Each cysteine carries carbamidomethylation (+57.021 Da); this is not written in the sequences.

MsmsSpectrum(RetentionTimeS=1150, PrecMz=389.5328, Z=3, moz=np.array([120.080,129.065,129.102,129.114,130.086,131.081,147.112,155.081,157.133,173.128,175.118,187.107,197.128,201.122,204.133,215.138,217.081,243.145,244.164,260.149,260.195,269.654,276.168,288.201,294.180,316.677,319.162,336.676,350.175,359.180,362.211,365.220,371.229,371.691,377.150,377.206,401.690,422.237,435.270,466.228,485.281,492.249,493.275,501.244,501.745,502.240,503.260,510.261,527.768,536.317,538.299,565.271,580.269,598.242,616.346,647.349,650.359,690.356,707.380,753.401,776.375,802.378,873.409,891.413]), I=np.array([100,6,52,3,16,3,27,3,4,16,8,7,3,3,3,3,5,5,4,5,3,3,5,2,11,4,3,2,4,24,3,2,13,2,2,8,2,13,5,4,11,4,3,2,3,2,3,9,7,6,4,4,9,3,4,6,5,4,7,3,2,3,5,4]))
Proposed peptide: FKDEAT(-18.01)AGAFK, likely; else FKD(-18.01)EATAGAFK, unlikely; else FKDE(-18.01)ATAGAFK, unlikely
Localization is not certain.
From protein: Nuclear Pore complex Protein (npp-9, Q86G90) | Species: Caenorhabditis elegans
Labelled peaks, assuming the first: Imm-F (120.080), internal AG (129.065), y1-H2O (129.102), y1-NH3 (130.086), y1 (147.112), internal AT(-18.01) (155.081), b2 (276.168), y2 (294.180), y3 (365.220), b8^2 (401.690), y4 (422.237), y5 (493.275), b10-H2O^2 (501.745), y10^2 (510.261), y7 (647.349), b8 (802.378), b9 (873.409), y9 (891.413)

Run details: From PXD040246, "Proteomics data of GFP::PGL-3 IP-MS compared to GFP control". Biological source: Caenorhabditis elegans. The sample: material: embryos; treatment: heat stress (26 °C); extract: GFP-Trap immunoprecipitation. The digesting enzyme was trypsin. Instrument: Orbitrap Exploris 480; fragmentation: HCD.